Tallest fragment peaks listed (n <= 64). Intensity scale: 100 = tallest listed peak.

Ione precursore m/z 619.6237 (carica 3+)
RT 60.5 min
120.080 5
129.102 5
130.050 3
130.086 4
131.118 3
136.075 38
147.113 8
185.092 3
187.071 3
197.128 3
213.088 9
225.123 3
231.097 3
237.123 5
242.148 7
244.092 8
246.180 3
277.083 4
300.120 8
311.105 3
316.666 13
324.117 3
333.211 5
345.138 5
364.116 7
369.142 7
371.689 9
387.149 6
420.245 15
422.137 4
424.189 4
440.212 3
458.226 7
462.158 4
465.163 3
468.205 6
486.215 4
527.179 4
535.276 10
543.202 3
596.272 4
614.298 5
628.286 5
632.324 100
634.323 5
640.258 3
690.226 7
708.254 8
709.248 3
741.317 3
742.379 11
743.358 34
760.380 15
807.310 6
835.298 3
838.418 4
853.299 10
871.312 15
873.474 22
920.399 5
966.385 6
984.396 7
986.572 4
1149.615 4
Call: GGETSEM[+15.9949]YLIQPDSSVK (99%)
Mods: oxidation on M7 | Monoisotopic mass: 1855.8510 Da | Precursor error: -0.9 ppm | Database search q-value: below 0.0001 | Source protein: Fibrinogen beta chain (FGB, P02675) | Residues: 248-264 | Taxon: Homo sapiens | Measured neutral mass: 1855.849 Da
Fragment matches:
ion	m/z
y1-H2O	129.102
y1-NH3	130.086
immonium Y	136.075
y1	147.113
PD-CO internal	185.092
GE internal	187.071
PD internal	213.088
ET internal	231.097
IQ internal	242.148
b3	244.092
y2	246.180
EM[+15.9949] internal	277.083
PDS internal	300.120
M[+15.9949]Y internal	311.105
y6^2+	316.666
y3	333.211
b4	345.138
SEM[+15.9949] internal	364.116
y7-H2O^2+	371.689
PDSS internal	387.149
y4	420.245
M[+15.9949]YL internal	424.189
TSEM[+15.9949] internal	465.163
PDSSV internal	486.215
SEM[+15.9949]Y internal	527.179
y5	535.276
b6-H2O	543.202
y6	632.324
b7	708.254
y7-H2O	742.379
y7-NH3	743.358
y7	760.380
b8-CH4SO	807.310
b8-H2O	853.299
b8	871.312
y8	873.474
b9-CH4SO	920.399
b9-H2O	966.385
b9	984.396
y10	1149.615

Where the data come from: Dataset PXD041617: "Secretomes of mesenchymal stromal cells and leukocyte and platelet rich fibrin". Sample from Homo sapiens. Conditions of this sample: material: L-PRF conditioned medium; extract: conditioned medium, 3 kDa ultrafiltration. The proteins underwent trypsin digestion. MS2 spectra: HCD, acquired on LTQ Orbitrap Elite.